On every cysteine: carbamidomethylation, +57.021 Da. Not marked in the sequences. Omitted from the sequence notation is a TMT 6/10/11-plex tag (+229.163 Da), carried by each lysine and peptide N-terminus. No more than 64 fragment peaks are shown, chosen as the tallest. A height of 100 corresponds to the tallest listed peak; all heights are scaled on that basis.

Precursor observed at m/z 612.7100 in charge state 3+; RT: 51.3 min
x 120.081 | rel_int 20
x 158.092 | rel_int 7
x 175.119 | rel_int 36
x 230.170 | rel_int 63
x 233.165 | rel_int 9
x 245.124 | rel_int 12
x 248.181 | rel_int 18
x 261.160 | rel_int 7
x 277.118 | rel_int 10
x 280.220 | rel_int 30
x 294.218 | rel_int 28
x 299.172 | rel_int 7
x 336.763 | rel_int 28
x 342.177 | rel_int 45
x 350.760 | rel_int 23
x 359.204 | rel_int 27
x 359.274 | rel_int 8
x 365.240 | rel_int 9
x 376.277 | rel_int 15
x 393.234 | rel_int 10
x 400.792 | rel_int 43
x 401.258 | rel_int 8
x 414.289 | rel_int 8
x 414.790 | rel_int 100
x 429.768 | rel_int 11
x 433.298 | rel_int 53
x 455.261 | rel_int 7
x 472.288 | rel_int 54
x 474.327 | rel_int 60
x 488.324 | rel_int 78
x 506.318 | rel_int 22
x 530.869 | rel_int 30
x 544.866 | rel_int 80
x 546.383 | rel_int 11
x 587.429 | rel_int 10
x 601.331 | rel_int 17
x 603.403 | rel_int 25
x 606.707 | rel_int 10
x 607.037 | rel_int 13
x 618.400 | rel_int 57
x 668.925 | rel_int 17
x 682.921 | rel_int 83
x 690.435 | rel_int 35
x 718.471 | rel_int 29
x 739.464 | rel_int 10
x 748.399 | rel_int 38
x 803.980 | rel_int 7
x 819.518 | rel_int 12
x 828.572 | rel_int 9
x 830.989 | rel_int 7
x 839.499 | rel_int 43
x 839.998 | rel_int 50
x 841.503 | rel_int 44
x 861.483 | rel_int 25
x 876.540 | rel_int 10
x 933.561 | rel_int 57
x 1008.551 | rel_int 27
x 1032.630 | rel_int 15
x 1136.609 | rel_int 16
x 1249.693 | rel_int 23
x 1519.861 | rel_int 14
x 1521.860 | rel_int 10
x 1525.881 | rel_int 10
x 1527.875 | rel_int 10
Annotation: 120.08 [immonium F], 158.09 [y1-NH3], 175.12 [y1], 230.17 [intact tag], 233.17 [internal FL-CO], 245.12 [y2-NH3], 261.16 [internal FL], 277.12 [internal FE], 294.22 [b1(2+)], 342.18 [y3-NH3], 350.76 [b2(2+)], 359.20 [y3], 414.79 [b3(2+)], 455.26 [y4-NH3], 472.29 [y4], 488.32 [b4(2+)], 544.87 [b5(2+)], 587.43 [b1], 601.33 [y5], 606.71 [precursor-H2O(3+)], 607.04 [precursor-NH3(3+)], 618.40 [b6(2+)], 682.92 [b7(2+)], 739.46 [b8(2+)], 748.40 [y6], 828.57 [b3], 861.48 [y7], 1008.55 [y8], 1136.61 [y9], 1249.69 [y10]
Candidate: KLQFLFELPSR (0.99)
PTMs: only the fixed ones
Molecular formula: C82[13C]8H144N18[15N]2O20
Calculated mass: 1835.1075 Da
Precursor mass error: +0.4 ppm
Share of listed intensity explained: 55%
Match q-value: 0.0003
Residues whose order the peaks leave open: P9-S10

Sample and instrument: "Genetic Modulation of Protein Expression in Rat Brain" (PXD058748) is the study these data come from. Sample: Rattus norvegicus. Experimental condition: material: whole brain. The digestion used trypsin. Note that the data were acquired on Orbitrap Fusion with HCD fragmentation.